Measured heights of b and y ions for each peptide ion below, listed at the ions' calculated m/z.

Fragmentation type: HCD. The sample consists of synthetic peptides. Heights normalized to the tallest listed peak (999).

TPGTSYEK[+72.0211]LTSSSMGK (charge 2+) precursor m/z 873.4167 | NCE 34
147.113 139 y1
199.108 65 b2
204.134 59 y2
256.129 120 b3
357.177 73 b4
509.239 72 y5
607.272 999 b6
774.367 64 y14++

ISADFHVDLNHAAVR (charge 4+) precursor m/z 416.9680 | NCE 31
175.119 999 y1
201.123 340 b2
274.187 62 y2
277.164 316 y5++
332.186 231 y9+++
334.185 147 y6++
336.161 5 b6++
345.224 360 y3
377.872 149 y10+++
390.727 262 y7++
416.262 582 y4
426.895 100 y11+++
443.209 72 b8++
448.241 228 y8++
465.237 296 y12+++
488.916 200 y13+++
497.775 421 y9++
517.927 578 y14+++
553.320 194 y5
566.305 415 y10++
625.302 227 b11++
639.839 108 y11++
667.363 91 y6
697.352 252 y12++
732.871 73 y13++
770.383 4 b7
780.448 116 y7
885.410 70 b8
895.474 243 y8
994.543 133 y9
1131.602 20 y10

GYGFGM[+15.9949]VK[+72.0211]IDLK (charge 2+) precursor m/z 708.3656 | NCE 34
147.113 812 y1
221.092 520 b2
260.197 999 y2
278.114 537 b3
375.224 315 y3
425.182 57 b4
467.768 58 y7++
488.308 308 y4
521.257 443 b9++
635.313 45 b11++
688.424 428 y5
787.492 347 y6
934.528 119 y7
991.549 539 y8
1041.507 242 b9
1156.534 586 b10
1195.639 209 y10

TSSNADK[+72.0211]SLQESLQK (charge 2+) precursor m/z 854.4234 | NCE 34
147.113 626 y1
189.087 625 b2
275.171 999 y2
388.255 629 y3
461.199 263 b5
475.287 687 y4
604.330 373 y5
732.389 414 y6
776.342 149 b7
845.473 410 y7
932.505 952 y8
1132.621 215 y9
1247.648 531 y10
1318.685 233 y11

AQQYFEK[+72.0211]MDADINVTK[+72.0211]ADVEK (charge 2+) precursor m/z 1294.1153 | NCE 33
200.103 579 b2
328.162 767 b3
490.251 461 y4
491.225 204 b4
561.288 661 y5
761.404 455 y6
862.452 999 y7
961.520 401 y8
1075.563 420 y9
1188.647 210 y10
1303.674 274 y11
1489.738 518 y13
1620.779 461 y14

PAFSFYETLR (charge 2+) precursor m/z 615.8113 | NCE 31
169.097 999 b2
175.119 200 y1
288.203 153 y2
316.166 154 b3
341.182 19 y5++
389.251 123 y3
403.198 61 b4
414.716 18 y6++
518.293 86 y4
550.266 20 b5
681.357 248 y5
828.425 197 y6
842.372 7 b7
915.457 615 y7
1062.526 590 y8
1133.563 398 y9

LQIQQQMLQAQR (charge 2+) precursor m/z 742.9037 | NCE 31
175.119 355 y1
242.150 999 b2
303.178 108 y2
355.234 127 b3
374.215 204 y3
483.293 28 b4
502.273 284 y4
565.790 37 y9++
611.351 39 b5
615.357 78 y5
739.410 31 b6
746.398 200 y6
874.456 270 y7
983.534 12 b8
1002.515 350 y8
1111.593 12 b9
1130.573 307 y9
1243.658 231 y10
1310.688 6 b11

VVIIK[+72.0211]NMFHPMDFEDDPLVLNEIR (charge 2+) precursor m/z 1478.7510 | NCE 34
175.119 96 y1
199.144 180 b2
288.203 106 y2
312.228 189 b3
417.246 16 y3
425.312 53 b4
531.289 38 y4
625.428 48 b5
644.373 86 y5
739.471 50 b6
743.441 19 y6
870.512 72 b7
953.578 999 y8
1017.580 14 b8
1068.605 138 y9
1154.639 65 b9
1183.632 29 y10
1312.674 30 y11
1323.141 19 y21++
1459.743 80 y12
1574.770 27 y13
1705.810 25 y14
1802.863 186 y15
1939.922 24 y16

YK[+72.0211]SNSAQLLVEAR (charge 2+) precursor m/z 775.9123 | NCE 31
175.119 939 y1
246.156 219 y2
364.187 500 b2
375.199 380 y3
450.269 7 y8++
451.219 190 b3
474.267 177 y4
587.351 300 y5
652.294 26 b5
700.435 159 y6
828.494 167 y7
851.389 12 b7
899.531 214 y8
964.473 13 b8
986.563 144 y9
1100.606 166 y10
1176.626 4 b10
1187.638 999 y11
1387.754 19 y12

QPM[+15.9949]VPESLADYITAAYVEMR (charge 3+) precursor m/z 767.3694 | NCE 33
175.119 121 y1
226.119 16 b2
306.159 214 y2
373.154 7 b3
435.202 80 y3
472.222 86 b4
534.270 124 y4
697.334 363 y5
768.371 511 y6
785.350 142 b7
839.408 429 y7
898.434 89 b8
940.456 999 y8
969.471 47 b9
1053.540 208 y9
1084.498 317 b10
1086.521 55 y19++
1216.603 48 y10
1247.561 104 b11
1331.630 54 y11
1360.645 8 b12
1402.667 20 y12

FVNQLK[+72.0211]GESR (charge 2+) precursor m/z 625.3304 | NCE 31
175.119 200 y1
247.144 471 b2
262.151 444 y2
324.669 23 y5++
361.187 169 b3
381.211 26 y6++
391.194 68 y3
445.241 17 y7++
448.215 782 y4
489.246 111 b4
494.759 2 b8++
502.262 45 y8++
551.796 20 y9++
602.330 72 b5
648.331 900 y5
761.415 715 y6
802.446 24 b6
859.467 10 b7
889.474 268 y7
988.510 21 b8
1003.517 999 y8
1102.585 92 y9

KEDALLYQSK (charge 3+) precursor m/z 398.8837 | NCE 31
147.113 237 y1
181.605 6 y3++
187.090 1 b3++
222.608 2 b4++
234.145 396 y2
258.145 137 b2
263.137 73 y4++
279.150 2 b5++
319.679 32 y5++
362.203 165 y3
373.172 131 b3
417.224 18 b7++
444.209 466 b4
469.253 11 y8++
481.253 11 b8++
525.267 999 y4
557.293 702 b5
638.351 446 y5
670.377 141 b6
751.435 3 y6
833.440 2 b7

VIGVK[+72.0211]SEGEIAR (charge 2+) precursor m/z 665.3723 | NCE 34
175.119 83 y1
213.160 200 b2
246.156 50 y2
270.181 308 b3
359.240 62 y3
369.250 23 b4
481.251 124 y8++
488.283 20 y4
530.785 19 y9++
545.304 180 y5
559.296 7 y10++
569.366 6 b5
615.838 25 y11++
674.347 167 y6
761.379 752 y7
961.495 715 y8
1060.563 100 y9
1117.585 999 y10
1230.669 28 y11